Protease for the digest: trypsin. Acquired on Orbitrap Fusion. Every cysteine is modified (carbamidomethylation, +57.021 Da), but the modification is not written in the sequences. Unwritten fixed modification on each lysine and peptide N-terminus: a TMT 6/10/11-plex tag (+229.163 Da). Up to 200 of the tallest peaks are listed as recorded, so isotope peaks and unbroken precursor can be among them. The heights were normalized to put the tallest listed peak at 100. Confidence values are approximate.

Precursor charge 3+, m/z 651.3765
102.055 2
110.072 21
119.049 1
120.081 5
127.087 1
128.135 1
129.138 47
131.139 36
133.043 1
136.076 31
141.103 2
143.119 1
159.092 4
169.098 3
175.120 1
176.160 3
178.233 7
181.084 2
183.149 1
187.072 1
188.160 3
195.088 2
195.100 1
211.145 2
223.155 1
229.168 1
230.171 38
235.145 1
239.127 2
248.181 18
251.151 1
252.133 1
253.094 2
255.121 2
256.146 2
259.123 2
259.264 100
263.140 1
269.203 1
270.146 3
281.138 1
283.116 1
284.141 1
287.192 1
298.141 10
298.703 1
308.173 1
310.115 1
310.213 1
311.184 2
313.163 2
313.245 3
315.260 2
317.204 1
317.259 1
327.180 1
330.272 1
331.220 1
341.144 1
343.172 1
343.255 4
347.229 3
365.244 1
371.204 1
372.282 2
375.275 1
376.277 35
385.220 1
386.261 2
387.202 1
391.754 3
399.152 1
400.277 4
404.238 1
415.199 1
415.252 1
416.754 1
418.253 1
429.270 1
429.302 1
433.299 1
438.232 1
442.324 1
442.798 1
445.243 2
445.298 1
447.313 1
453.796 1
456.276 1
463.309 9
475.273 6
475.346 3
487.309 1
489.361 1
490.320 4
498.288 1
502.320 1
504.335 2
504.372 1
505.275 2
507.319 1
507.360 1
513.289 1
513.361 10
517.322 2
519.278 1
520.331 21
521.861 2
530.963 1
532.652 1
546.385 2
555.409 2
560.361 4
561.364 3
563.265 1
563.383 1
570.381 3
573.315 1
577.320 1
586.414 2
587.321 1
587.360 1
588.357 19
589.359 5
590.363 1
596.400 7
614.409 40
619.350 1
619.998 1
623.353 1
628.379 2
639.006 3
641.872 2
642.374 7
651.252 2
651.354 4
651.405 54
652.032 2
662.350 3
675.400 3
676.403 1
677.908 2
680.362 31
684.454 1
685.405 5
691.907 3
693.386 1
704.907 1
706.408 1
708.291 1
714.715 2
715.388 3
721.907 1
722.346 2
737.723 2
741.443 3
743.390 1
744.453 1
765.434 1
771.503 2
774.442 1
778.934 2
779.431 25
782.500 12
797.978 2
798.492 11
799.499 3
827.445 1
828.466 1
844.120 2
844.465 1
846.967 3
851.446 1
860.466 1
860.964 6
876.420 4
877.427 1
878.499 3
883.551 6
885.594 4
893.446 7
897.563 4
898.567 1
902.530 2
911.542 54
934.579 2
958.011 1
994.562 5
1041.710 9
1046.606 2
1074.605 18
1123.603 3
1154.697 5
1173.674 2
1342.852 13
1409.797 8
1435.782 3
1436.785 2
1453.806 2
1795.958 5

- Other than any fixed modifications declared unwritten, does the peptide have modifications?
  None.

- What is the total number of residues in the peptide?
  It has 14 residues.

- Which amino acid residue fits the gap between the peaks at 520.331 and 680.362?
  For a gap of 160.031, the match is cysteine (C) with carbamidomethylation, with residue mass 160.031.

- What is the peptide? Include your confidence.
  GILTPAEYVVCGSK - high, 90%

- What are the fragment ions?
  [(376.28, "y1+"), (463.31, "y2+"), (520.33, "y3+"), (680.36, "y4+"), (779.43, "y5+"), (878.50, "y6+"), (287.19, "b1+"), (400.28, "b2+"), (513.36, "b3+"), (614.41, "b4+"), (782.50, "b6+"), (911.54, "b7+"), (1074.61, "b8+"), (1173.67, "b9+"), (445.30, "y2-H2O+"), (223.16, "y2-H2O++"), (502.32, "y3-H2O+"), (662.35, "y4-H2O+"), (596.40, "b4-H2O+"), (372.28, "a2+"), (586.41, "a4+"), (883.55, "a7+"), (1046.61, "a8+"), (252.13, "internal TPA-H2O"), (270.15, "internal TPA"), (298.14, "internal PAE"), (102.06, "E immonium"), (133.04, "C(cam) immonium"), (136.08, "Y immonium"), (230.17, "whole tag"), (128.14, "tag reporter"), (129.14, "tag reporter"), (131.14, "tag reporter")]